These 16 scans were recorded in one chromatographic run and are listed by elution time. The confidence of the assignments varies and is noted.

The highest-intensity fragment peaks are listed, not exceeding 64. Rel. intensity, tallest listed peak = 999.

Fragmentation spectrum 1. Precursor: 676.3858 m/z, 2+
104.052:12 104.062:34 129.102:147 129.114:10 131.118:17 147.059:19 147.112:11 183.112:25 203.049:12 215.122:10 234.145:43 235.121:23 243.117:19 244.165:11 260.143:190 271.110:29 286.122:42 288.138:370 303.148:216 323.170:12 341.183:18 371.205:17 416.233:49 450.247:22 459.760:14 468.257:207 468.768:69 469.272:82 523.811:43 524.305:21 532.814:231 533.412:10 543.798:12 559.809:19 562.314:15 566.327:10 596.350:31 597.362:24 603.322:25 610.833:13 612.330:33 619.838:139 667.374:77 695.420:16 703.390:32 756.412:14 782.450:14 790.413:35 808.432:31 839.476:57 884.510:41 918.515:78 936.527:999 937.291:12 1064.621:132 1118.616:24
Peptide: IC[+71.0371]KPGSVKPHSK 90%
Fragment ions: 147.112 = y1 | 234.145 = y2 | 371.205 = y3 | 468.257 = y4 | 596.350 = y5 | 695.420 = y6 | 782.450 = y7 | 839.476 = y8 | 936.527 = y9 | 468.768 = y9^2 | 1064.621 = y10 | 532.814 = y10^2 | 619.838 = y11^2 | 288.138 = b2 | 416.233 = b3 | 756.412 = b7 | 884.510 = b8 | 1118.616 = b10 | 559.809 = b10^2 | 603.322 = b11^2 | 129.102 = y1-H2O | 450.247 = y4-H2O | 918.515 = y9-H2O | 459.760 = y9-H2O^2 | 523.811 = y10-H2O^2 | 524.305 = y10-NH3^2 | 610.833 = y11-H2O^2 | 260.143 = a2 | 667.374 = prec-H2O^2 | 235.121 = internal-PH | 303.148 = internal-C[+71.0371]K | 341.183 = internal-PGSV | 566.327 = internal-PGSVKP | 469.272 = y9^2+i

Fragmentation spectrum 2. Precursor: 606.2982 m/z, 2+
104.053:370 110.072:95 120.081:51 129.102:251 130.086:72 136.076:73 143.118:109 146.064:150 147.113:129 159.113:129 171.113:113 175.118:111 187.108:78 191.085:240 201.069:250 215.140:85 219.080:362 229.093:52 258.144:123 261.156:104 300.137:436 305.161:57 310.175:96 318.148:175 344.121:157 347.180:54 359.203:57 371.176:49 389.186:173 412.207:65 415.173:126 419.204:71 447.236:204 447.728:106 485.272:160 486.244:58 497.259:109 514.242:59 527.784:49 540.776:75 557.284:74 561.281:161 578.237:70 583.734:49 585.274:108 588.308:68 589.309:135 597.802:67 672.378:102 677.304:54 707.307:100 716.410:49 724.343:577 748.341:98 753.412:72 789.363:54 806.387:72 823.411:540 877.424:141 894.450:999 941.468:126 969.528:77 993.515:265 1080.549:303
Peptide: MSVAVYNHYK 99%
Fragment ions: 147.113 = y1 | 310.175 = y2 | 447.236 = y3 | 561.281 = y4 | 724.343 = y5 | 823.411 = y6 | 412.207 = y6^2 | 894.450 = y7 | 447.728 = y7^2 | 993.515 = y8 | 497.259 = y8^2 | 1080.549 = y9 | 540.776 = y9^2 | 219.080 = b2 | 318.148 = b3 | 389.186 = b4 | 129.102 = y1-H2O | 130.086 = y1-NH3 | 806.387 = y6-NH3 | 877.424 = y7-NH3 | 201.069 = b2-H2O | 300.137 = b3-H2O | 371.176 = b4-H2O | 748.341 = b7-NH3 | 191.085 = a2 | 143.118 = internal-VA-CO | 159.113 = internal-SV-CO | 171.113 = internal-VA | 187.108 = internal-SV | 258.144 = internal-SVA | 415.173 = internal-YNH | 514.242 = internal-VYNH | 578.237 = internal-YNHY | 104.053 = imm(M) | 110.072 = imm(H) | 136.076 = imm(Y)

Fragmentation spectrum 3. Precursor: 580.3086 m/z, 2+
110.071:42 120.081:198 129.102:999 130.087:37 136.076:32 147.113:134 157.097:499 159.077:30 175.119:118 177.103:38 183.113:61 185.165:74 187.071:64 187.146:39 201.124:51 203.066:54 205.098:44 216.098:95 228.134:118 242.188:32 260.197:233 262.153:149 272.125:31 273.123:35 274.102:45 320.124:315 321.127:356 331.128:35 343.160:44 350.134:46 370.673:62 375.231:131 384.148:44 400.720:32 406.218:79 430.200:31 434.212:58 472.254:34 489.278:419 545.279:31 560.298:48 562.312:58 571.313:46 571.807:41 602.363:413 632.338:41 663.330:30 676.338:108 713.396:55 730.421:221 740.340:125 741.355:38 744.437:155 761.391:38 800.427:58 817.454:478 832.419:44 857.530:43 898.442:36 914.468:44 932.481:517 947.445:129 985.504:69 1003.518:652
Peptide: GVADSQINISR 99%
Fragment ions: 175.119 = y1 | 262.153 = y2 | 489.278 = y4 | 602.363 = y5 | 730.421 = y6 | 817.454 = y7 | 932.481 = y8 | 1003.518 = y9 | 157.097 = b2 | 228.134 = b3 | 343.160 = b4 | 985.504 = b10 | 472.254 = y4-NH3 | 713.396 = y6-NH3 | 800.427 = y7-NH3 | 400.720 = y7-NH3^2 | 914.468 = y8-H2O | 129.102 = a2 | 159.077 = internal-AD-CO | 183.113 = internal-IS-H2O | 187.071 = internal-AD | 201.124 = internal-IS | 203.066 = internal-DS | 216.098 = internal-SQ | 274.102 = internal-ADS

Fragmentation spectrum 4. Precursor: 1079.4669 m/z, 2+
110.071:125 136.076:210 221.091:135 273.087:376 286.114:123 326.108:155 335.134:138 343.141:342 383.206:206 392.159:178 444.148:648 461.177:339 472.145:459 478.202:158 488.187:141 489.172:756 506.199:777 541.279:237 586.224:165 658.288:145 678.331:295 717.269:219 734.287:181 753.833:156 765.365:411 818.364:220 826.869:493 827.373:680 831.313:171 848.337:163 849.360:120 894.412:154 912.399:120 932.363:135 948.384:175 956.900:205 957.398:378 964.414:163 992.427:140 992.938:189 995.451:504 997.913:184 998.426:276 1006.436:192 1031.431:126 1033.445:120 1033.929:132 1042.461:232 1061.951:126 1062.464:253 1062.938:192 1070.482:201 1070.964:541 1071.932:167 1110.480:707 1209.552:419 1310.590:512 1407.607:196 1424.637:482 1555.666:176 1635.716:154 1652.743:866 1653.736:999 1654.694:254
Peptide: YGNGNPMNTVDTESHGTHVAG 99%
Fragment ions: 383.206 = y4 | 541.279 = y6 | 678.331 = y7 | 765.365 = y8 | 894.412 = y9 | 995.451 = y10 | 1110.480 = y11 | 1209.552 = y12 | 1310.590 = y13 | 1424.637 = y14 | 1555.666 = y15 | 1652.743 = y16 | 826.869 = y16^2 | 912.399 = y18^2 | 221.091 = b2 | 335.134 = b3 | 392.159 = b4 | 506.199 = b5 | 734.287 = b7 | 848.337 = b8 | 956.900 = b18^2 | 1006.436 = b19^2 | 1407.607 = y14-NH3 | 1635.716 = y16-NH3 | 818.364 = y16-NH3^2 | 488.187 = b5-H2O | 489.172 = b5-NH3 | 586.224 = b6-NH3 | 717.269 = b7-NH3 | 831.313 = b8-NH3 | 932.363 = b9-NH3 | 1031.431 = b10-NH3 | 948.384 = b18-NH3^2 | 997.913 = b19-NH3^2 | 1033.445 = b20-NH3^2 | 478.202 = a5 | 1070.964 = prec-NH3^2 | 286.114 = internal-NGN | 343.141 = internal-NPM | 658.288 = internal-PMNTVD | 110.071 = imm(H) | 136.076 = imm(Y) | 827.373 = y16^2+i | 957.398 = b18^2+i | 1653.736 = y16+i

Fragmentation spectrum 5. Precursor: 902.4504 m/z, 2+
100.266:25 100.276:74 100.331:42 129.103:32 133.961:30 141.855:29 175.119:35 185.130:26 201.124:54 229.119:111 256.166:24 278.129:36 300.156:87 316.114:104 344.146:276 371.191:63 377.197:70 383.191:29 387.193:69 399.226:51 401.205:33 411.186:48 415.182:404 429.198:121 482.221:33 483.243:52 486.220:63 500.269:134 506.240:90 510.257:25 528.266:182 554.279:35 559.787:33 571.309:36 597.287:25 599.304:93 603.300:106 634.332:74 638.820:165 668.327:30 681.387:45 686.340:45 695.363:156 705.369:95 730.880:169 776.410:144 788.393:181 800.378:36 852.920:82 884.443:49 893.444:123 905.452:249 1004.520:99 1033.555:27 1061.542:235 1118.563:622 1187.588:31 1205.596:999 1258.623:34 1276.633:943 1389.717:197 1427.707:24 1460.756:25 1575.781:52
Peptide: VEDALASGGVEAAKEVCR 90%
Fragment ions: 175.119 = y1 | 278.129 = y2 | 377.197 = y3 | 506.240 = y4 | 634.332 = y5 | 705.369 = y6 | 776.410 = y7 | 905.452 = y8 | 1004.520 = y9 | 1061.542 = y10 | 1118.563 = y11 | 559.787 = y11^2 | 1205.596 = y12 | 603.300 = y12^2 | 1276.633 = y13 | 638.820 = y13^2 | 1389.717 = y14 | 695.363 = y14^2 | 1460.756 = y15 | 730.880 = y15^2 | 1575.781 = y16 | 788.393 = y16^2 | 852.920 = y17^2 | 229.119 = b2 | 344.146 = b3 | 415.182 = b4 | 528.266 = b5 | 599.304 = b6 | 686.340 = b7 | 800.378 = b9 | 1427.707 = b15 | 1187.588 = y12-H2O | 1258.623 = y13-H2O | 510.257 = b5-H2O | 668.327 = b7-H2O | 201.124 = a2 | 500.269 = a5 | 571.309 = a6 | 893.444 = prec-H2O^2 | 185.130 = internal-AL | 256.166 = internal-ALA | 300.156 = internal-DAL | 316.114 = internal-EDA | 371.191 = internal-DALA | 429.198 = internal-EDAL

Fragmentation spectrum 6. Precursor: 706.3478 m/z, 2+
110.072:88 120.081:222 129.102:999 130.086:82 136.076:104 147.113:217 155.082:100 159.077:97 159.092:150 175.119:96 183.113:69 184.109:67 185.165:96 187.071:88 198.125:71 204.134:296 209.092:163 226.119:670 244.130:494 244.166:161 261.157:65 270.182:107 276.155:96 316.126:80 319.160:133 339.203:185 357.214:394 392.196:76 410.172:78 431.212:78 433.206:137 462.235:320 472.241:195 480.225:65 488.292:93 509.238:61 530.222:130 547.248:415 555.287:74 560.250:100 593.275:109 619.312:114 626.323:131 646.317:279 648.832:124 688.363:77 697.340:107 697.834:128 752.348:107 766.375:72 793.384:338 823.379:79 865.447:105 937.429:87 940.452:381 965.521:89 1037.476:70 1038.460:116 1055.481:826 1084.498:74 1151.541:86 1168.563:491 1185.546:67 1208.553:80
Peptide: DKIDFFVNNN[+0.9840]GK 99%
Fragment ions: 147.113 = y1 | 204.134 = y2 | 319.160 = y3 | 433.206 = y4 | 547.248 = y5 | 646.317 = y6 | 793.384 = y7 | 940.452 = y8 | 1055.481 = y9 | 1168.563 = y10 | 648.832 = y11^2 | 244.130 = b2 | 357.214 = b3 | 472.241 = b4 | 619.312 = b5 | 766.375 = b6 | 865.447 = b7 | 1208.553 = b10 | 129.102 = y1-H2O | 130.086 = y1-NH3 | 530.222 = y5-NH3 | 1037.476 = y9-H2O | 1038.460 = y9-NH3 | 1151.541 = y10-NH3 | 226.119 = b2-H2O | 339.203 = b3-H2O | 697.340 = prec-H2O^2 | 697.834 = prec-NH3^2 | 410.172 = internal-DFF | 509.238 = internal-DFFV | 120.081 = imm(F)

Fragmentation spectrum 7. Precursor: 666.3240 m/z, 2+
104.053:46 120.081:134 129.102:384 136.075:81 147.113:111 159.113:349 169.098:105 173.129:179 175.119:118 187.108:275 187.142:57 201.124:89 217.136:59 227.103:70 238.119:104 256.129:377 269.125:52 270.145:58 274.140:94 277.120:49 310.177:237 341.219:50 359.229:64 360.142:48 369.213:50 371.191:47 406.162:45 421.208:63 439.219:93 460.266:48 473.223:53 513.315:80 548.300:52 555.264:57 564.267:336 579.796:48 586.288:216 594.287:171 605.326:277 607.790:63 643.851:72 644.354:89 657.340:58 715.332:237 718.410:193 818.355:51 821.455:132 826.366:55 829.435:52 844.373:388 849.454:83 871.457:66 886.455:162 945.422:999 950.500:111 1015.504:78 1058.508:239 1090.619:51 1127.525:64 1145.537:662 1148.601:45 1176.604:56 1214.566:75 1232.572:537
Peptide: VSSLTEEFEYK 99%
Fragment ions: 147.113 = y1 | 310.177 = y2 | 439.219 = y3 | 586.288 = y4 | 715.332 = y5 | 844.373 = y6 | 945.422 = y7 | 1058.508 = y8 | 1145.537 = y9 | 1232.572 = y10 | 187.108 = b2 | 274.140 = b3 | 129.102 = y1-H2O | 421.208 = y3-H2O | 826.366 = y6-H2O | 1127.525 = y9-H2O | 564.267 = y9-H2O^2 | 1214.566 = y10-H2O | 169.098 = b2-H2O | 256.129 = b3-H2O | 369.213 = b4-H2O | 159.113 = a2 | 173.129 = internal-SL-CO | 201.124 = internal-SL | 277.120 = internal-EF | 360.142 = internal-TEE | 406.162 = internal-EEF | 473.223 = internal-LTEE | 120.081 = imm(F) | 136.075 = imm(Y)

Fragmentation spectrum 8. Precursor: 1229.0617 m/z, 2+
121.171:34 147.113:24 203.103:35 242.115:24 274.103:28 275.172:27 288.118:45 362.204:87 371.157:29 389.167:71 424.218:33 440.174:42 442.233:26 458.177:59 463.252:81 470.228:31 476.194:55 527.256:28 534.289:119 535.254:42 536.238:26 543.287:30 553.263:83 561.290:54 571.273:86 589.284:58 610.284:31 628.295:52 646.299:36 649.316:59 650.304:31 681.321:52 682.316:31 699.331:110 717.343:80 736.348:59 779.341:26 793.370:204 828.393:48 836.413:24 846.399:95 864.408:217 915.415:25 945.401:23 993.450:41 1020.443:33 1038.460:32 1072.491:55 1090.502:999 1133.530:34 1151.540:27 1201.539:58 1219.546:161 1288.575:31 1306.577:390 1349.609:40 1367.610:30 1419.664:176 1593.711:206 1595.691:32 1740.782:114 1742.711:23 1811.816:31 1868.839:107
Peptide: TTGESIGAFC[+71.0371]LSEPEAGSDATSQK 90%
Fragment ions: 147.113 = y1 | 275.172 = y2 | 362.204 = y3 | 463.252 = y4 | 534.289 = y5 | 649.316 = y6 | 736.348 = y7 | 793.370 = y8 | 993.450 = y10 | 1090.502 = y11 | 1219.546 = y12 | 1306.577 = y13 | 1419.664 = y14 | 1740.782 = y16 | 1811.816 = y17 | 1868.839 = y18 | 203.103 = b2 | 389.167 = b4 | 589.284 = b6 | 646.299 = b7 | 717.343 = b8 | 864.408 = b9 | 1038.460 = b10 | 1151.540 = b11 | 1367.610 = b13 | 1593.711 = b15 | 1072.491 = y11-H2O | 1201.539 = y12-H2O | 1288.575 = y13-H2O | 242.115 = b3-H2O | 371.157 = b4-H2O | 571.273 = b6-H2O | 628.295 = b7-H2O | 699.331 = b8-H2O | 846.399 = b9-H2O | 1020.443 = b10-H2O | 1133.530 = b11-H2O | 1349.609 = b13-H2O | 561.290 = a6 | 836.413 = a9 | 274.103 = internal-GES | 288.118 = internal-TGE

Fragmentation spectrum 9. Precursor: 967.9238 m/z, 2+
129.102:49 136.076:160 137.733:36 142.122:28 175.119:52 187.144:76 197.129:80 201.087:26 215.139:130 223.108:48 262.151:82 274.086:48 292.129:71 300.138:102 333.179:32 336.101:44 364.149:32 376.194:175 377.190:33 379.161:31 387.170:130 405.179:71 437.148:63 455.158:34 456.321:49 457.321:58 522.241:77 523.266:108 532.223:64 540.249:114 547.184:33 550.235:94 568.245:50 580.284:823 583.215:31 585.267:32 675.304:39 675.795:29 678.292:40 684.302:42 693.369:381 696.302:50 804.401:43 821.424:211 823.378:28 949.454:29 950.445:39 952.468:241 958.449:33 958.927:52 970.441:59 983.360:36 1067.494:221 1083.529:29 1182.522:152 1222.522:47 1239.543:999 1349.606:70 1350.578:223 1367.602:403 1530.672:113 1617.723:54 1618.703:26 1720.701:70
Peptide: LTCSYQGDDMQIGFNSR 90%
Fragment ions: 175.119 = y1 | 262.151 = y2 | 376.194 = y3 | 523.266 = y4 | 580.284 = y5 | 693.369 = y6 | 821.424 = y7 | 952.468 = y8 | 1067.494 = y9 | 1182.522 = y10 | 1239.543 = y11 | 1367.602 = y12 | 684.302 = y12^2 | 1530.672 = y13 | 1720.701 = y15 | 215.139 = b2 | 405.179 = b4 | 568.245 = b5 | 696.302 = b6 | 804.401 = y7-NH3 | 1222.522 = y11-NH3 | 1350.578 = y12-NH3 | 675.304 = y12-H2O^2 | 675.795 = y12-NH3^2 | 197.129 = b2-H2O | 300.138 = b3-H2O | 387.170 = b4-H2O | 550.235 = b5-H2O | 678.292 = b6-H2O | 187.144 = a2 | 540.249 = a5 | 292.129 = internal-YQ | 379.161 = internal-SYQ | 455.158 = internal-TCSY | 136.076 = imm(Y)

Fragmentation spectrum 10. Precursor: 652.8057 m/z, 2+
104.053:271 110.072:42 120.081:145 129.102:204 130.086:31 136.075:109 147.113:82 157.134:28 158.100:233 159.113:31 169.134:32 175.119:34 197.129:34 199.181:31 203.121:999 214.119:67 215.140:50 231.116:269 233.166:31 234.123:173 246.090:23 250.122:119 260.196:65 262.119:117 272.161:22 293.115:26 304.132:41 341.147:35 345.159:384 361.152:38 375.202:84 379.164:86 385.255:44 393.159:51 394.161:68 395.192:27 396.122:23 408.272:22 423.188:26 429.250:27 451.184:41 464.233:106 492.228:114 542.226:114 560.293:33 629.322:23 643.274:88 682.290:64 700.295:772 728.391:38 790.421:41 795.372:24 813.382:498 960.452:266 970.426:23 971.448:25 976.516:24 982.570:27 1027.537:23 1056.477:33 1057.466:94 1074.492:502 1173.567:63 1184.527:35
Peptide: MVNFIGTYECK 90%
Fragment ions: 147.113 = y1 | 250.122 = y2 | 379.164 = y3 | 542.226 = y4 | 643.274 = y5 | 700.295 = y6 | 813.382 = y7 | 960.452 = y8 | 1074.492 = y9 | 1173.567 = y10 | 231.116 = b2 | 345.159 = b3 | 492.228 = b4 | 129.102 = y1-H2O | 130.086 = y1-NH3 | 361.152 = y3-H2O | 682.290 = y6-H2O | 795.372 = y7-H2O | 1056.477 = y9-H2O | 1057.466 = y9-NH3 | 203.121 = a2 | 464.233 = a4 | 214.119 = internal-VN | 234.123 = internal-NF-CO | 262.119 = internal-NF | 272.161 = internal-IGT | 293.115 = internal-YE | 375.202 = internal-NFI | 394.161 = internal-TYE | 396.122 = internal-YEC | 451.184 = internal-GTYE | 104.053 = imm(M) | 120.081 = imm(F) | 136.075 = imm(Y)

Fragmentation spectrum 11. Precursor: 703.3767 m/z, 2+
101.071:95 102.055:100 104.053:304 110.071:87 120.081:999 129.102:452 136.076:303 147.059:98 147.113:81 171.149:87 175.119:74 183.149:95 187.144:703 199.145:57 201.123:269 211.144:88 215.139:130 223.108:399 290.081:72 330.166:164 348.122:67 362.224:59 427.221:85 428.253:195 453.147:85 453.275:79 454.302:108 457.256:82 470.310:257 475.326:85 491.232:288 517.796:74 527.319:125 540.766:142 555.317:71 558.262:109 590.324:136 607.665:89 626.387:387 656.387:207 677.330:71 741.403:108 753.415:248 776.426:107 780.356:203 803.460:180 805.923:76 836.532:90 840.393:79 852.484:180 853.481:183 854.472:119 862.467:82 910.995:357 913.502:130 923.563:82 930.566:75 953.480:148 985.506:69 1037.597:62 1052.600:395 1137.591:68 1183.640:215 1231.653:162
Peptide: VVKAEVPLSEMFG 99%
Fragment ions: 223.108 = y2 | 780.356 = y7 | 199.145 = b2 | 527.319 = b5 | 626.387 = b6 | 362.224 = b7^2 | 836.532 = b8 | 923.563 = b9 | 1052.600 = b10 | 1183.640 = b11 | 453.275 = b9-H2O^2 | 517.796 = b10-H2O^2 | 171.149 = a2 | 330.166 = internal-LSE | 348.122 = internal-SEM | 427.221 = internal-PLSE | 428.253 = internal-VKAE | 558.262 = internal-PLSEM | 102.055 = imm(E) | 104.053 = imm(M) | 120.081 = imm(F)

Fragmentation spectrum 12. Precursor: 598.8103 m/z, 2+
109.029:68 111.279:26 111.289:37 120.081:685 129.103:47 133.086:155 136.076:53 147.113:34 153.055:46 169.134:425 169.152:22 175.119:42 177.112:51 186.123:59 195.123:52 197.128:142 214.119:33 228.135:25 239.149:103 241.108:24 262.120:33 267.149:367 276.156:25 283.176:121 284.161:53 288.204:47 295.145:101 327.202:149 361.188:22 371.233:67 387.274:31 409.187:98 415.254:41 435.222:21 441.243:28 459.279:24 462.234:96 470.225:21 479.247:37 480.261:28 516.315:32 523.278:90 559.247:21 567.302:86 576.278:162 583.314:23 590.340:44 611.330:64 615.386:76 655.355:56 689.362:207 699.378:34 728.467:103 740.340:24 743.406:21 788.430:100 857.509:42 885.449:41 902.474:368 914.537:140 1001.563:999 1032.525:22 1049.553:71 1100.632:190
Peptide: FFNVINWEK 99%
Fragment ions: 147.113 = y1 | 276.156 = y2 | 462.234 = y3 | 576.278 = y4 | 689.362 = y5 | 788.430 = y6 | 902.474 = y7 | 295.145 = b2 | 409.187 = b3 | 129.103 = y1-H2O | 559.247 = y4-NH3 | 885.449 = y7-NH3 | 1032.525 = y8-NH3 | 267.149 = a2 | 327.202 = internal-NVI | 361.188 = internal-FNV | 441.243 = internal-NVIN | 120.081 = imm(F)

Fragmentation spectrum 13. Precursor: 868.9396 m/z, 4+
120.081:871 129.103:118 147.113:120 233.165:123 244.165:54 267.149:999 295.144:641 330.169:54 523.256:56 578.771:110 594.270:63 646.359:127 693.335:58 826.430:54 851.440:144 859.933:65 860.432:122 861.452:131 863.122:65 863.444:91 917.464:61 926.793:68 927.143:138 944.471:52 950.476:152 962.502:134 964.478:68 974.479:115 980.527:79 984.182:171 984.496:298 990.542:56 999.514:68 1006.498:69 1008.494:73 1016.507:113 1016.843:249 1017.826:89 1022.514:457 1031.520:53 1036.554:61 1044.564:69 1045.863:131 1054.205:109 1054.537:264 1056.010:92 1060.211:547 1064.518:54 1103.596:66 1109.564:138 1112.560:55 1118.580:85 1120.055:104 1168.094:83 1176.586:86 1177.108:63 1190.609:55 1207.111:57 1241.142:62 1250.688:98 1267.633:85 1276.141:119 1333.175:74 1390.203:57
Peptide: FFIDTANLAQIKEAQELGVLDGVTTNPSLMAK, carrying a calcium ion in place of two protons (+37.947 Da) at an undetermined site 40%
Fragment ions: 147.113 = y1 | 646.359 = y6 | 861.452 = y8 | 962.502 = y9 | 1118.580 = y11 | 1056.010 = y20^2 | 1120.055 = y21^2 | 1176.586 = y22^2 | 1276.141 = y24^2 | 926.793 = y26^3 | 950.476 = y27^3 | 984.182 = y28^3 | 1022.514 = y29^3 | 1060.211 = y30^3 | 295.144 = b2 | 523.256 = b4 | 129.103 = y1-H2O | 1168.094 = y22-NH3^2 | 1267.633 = y24-NH3^2 | 267.149 = a2 | 330.169 = internal-IDT | 120.081 = imm(F)

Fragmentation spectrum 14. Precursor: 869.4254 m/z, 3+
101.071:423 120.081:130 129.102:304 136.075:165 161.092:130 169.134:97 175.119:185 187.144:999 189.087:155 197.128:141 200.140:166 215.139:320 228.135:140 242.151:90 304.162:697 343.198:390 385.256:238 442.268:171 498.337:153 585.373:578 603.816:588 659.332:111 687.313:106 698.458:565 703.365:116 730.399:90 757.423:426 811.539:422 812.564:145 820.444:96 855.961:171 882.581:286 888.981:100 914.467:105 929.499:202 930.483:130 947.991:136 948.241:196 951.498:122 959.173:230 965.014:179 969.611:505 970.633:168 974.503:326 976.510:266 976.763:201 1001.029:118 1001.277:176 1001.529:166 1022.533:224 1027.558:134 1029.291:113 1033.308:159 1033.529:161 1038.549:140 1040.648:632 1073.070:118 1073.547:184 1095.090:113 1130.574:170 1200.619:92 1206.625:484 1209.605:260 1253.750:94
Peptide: not identified

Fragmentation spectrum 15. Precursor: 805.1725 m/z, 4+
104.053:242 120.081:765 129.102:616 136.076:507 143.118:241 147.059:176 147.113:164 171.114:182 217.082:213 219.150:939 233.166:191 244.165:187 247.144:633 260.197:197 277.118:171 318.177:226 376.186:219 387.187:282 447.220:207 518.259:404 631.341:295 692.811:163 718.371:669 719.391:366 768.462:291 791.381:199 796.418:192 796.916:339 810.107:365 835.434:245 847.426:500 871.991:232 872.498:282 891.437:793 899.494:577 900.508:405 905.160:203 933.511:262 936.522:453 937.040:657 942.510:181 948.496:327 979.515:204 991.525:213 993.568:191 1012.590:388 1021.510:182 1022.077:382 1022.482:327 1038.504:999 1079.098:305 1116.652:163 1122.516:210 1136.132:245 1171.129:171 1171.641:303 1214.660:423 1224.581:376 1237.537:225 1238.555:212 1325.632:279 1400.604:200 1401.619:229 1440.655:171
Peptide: VFEENGISANNGLESLLN[+0.9840]KLDKISNGAEIK 70%
Fragment ions: 147.113 = y1 | 260.197 = y2 | 631.341 = y6 | 718.371 = y7 | 872.498 = y16^2 | 993.568 = y18^2 | 1022.077 = y19^2 | 1079.098 = y20^2 | 1136.132 = y21^2 | 1171.641 = y22^2 | 905.160 = y26^3 | 247.144 = b2 | 376.186 = b3 | 796.418 = b22^3 | 129.102 = y1-H2O | 942.510 = y9-NH3 | 219.150 = a2 | 387.187 = internal-GLES | 120.081 = imm(F)

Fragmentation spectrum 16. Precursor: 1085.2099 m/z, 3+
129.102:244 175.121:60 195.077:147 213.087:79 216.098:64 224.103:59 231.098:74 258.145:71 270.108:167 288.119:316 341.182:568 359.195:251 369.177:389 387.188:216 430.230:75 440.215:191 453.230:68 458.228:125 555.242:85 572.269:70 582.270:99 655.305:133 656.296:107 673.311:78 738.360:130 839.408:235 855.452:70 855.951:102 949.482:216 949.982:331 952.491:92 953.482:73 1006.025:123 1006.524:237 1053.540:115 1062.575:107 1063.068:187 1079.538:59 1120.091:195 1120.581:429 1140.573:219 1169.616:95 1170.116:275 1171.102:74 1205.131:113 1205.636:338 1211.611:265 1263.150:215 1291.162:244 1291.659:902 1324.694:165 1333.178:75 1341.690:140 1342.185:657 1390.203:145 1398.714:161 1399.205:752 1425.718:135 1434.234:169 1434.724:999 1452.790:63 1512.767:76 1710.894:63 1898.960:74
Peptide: ETGVANTGDAVDIIGMGAEKLASTITGVEMFR 99%
Fragment ions: 175.121 = y1 | 453.230 = y3 | 582.270 = y4 | 738.360 = y6 | 839.408 = y7 | 952.491 = y8 | 1053.540 = y9 | 1140.573 = y10 | 1211.611 = y11 | 1324.694 = y12 | 1452.790 = y13 | 855.452 = y16^2 | 949.482 = y18^2 | 1006.025 = y19^2 | 1062.575 = y20^2 | 1120.091 = y21^2 | 1169.616 = y22^2 | 1205.131 = y23^2 | 1291.162 = y25^2 | 1341.690 = y26^2 | 1398.714 = y27^2 | 1434.234 = y28^2 | 231.098 = b2 | 288.119 = b3 | 387.188 = b4 | 458.228 = b5 | 572.269 = b6 | 673.311 = b7 | 1333.178 = y26-NH3^2 | 1390.203 = y27-NH3^2 | 1425.718 = y28-NH3^2 | 213.087 = b2-H2O | 270.108 = b3-H2O | 369.177 = b4-H2O | 440.215 = b5-H2O | 555.242 = b6-NH3 | 655.305 = b7-H2O | 656.296 = b7-NH3 | 359.195 = a4 | 430.230 = a5 | 1079.538 = prec-NH3^3 | 216.098 = internal-NT | 258.145 = internal-EK | 855.951 = y16^2+i | 949.982 = y18^2+i | 1006.524 = y19^2+i | 1063.068 = y20^2+i

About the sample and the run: The study covers Cellulophaga lytica and Pseudosulfitobacter pseudonitzschiae. Sample details: material: cells from agar colonies; medium: RMAR agar (1.2% agar). The proteins were cleaved with trypsin. Fragmentation: HCD; instrument: Orbitrap Exploris 480.